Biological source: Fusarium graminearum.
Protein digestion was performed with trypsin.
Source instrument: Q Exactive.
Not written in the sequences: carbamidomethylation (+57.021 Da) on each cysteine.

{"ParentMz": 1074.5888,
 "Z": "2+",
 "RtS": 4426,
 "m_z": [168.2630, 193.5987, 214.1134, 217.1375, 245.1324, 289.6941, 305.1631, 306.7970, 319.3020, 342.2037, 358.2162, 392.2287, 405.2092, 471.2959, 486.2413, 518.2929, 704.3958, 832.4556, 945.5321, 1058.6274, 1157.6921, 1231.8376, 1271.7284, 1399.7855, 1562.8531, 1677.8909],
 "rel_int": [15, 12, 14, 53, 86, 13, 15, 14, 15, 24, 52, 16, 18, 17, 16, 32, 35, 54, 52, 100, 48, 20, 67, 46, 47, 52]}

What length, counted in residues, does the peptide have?
18 residues.

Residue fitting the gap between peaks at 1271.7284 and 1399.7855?
Peak-to-peak difference 128.0571; matches glutamine (Q), residue mass 128.0586.

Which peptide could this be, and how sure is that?
MLLLDYQNVLIQSVLTER
Probability correct: 0.99
Not ruled out: none in contention

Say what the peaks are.
405.21 [y3], 518.29 [y4], 704.40 [y6], 832.46 [y7], 945.53 [y8], 1058.63 [y9], 1157.69 [y10], 1271.73 [y11], 1399.79 [y12], 1562.85 [y13], 1677.89 [y14], 245.13 [b2], 358.22 [b3], 471.30 [b4], 217.14 [a2], 342.20 [LLD internal]

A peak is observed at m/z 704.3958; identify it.
m/z 704.3958 corresponds to y6, i.e. the last 6 residues (SVLTER), charge 1+.

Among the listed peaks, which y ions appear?
y3, y4, y6, y7, y8, y9, y10, y11, y12, y13 and y14.

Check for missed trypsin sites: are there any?
No.